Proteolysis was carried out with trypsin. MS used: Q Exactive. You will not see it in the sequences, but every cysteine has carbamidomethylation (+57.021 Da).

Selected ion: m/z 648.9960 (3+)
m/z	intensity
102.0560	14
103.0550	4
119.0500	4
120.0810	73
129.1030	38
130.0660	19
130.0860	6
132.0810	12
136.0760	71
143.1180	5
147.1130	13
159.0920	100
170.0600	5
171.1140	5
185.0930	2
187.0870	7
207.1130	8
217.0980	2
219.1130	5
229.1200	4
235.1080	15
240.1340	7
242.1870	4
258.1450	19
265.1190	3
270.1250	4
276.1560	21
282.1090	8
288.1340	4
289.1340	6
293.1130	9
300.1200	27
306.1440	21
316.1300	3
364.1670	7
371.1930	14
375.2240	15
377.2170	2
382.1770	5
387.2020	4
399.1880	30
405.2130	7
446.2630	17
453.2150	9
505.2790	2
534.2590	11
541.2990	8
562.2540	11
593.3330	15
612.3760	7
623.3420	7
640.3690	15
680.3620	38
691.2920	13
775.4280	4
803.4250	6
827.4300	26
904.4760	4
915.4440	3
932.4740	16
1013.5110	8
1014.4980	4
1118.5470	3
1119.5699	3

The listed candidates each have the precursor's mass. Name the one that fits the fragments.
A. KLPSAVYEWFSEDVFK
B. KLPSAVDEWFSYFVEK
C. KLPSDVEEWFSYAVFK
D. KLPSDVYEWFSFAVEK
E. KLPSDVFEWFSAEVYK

Candidate D, KLPSDVYEWFSFAVEK. b and y ions matched: 2 for A, 4 for B, 4 for C, 14 for D and 4 for E.

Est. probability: 0.99
Annotated peaks: imm. E = 102.0560, imm. F = 120.0810, y1-H2O = 129.1030, y2-NH3++ = 130.0660, y1-NH3 = 130.0860, imm. Y = 136.0760, int AV-CO = 143.1180, y1 = 147.1130, imm. W = 159.0920, int AV = 171.1140, int PS = 185.0930, int FS-CO = 207.1130, int FS-H2O = 217.0980, int FA = 219.1130, int VE = 229.1200, int FS = 235.1080, b2 = 242.1870, y2-H2O = 258.1450, int YE-CO = 265.1190, y2 = 276.1560, int PSD-H2O = 282.1090, int EW-CO = 288.1340, int YE = 293.1130, int PSD = 300.1200, int SFA = 306.1440, int EW = 316.1300, int FSF-H2O = 364.1670, y3 = 375.2240, int FSF = 382.1770, int PSDV = 399.1880, y7-H2O++ = 405.2130, y4 = 446.2630, int FSFA = 453.2150, b5 = 541.2990, int PSDVY = 562.2540, y5 = 593.3330, a6 = 612.3760, b6-NH3 = 623.3420, b6 = 640.3690, y6 = 680.3620, int PSDVYE = 691.2920, b7 = 803.4250, y7 = 827.4300, a8 = 904.4760, b8-NH3 = 915.4440, b8 = 932.4740, y8 = 1013.5110, b9 = 1118.5470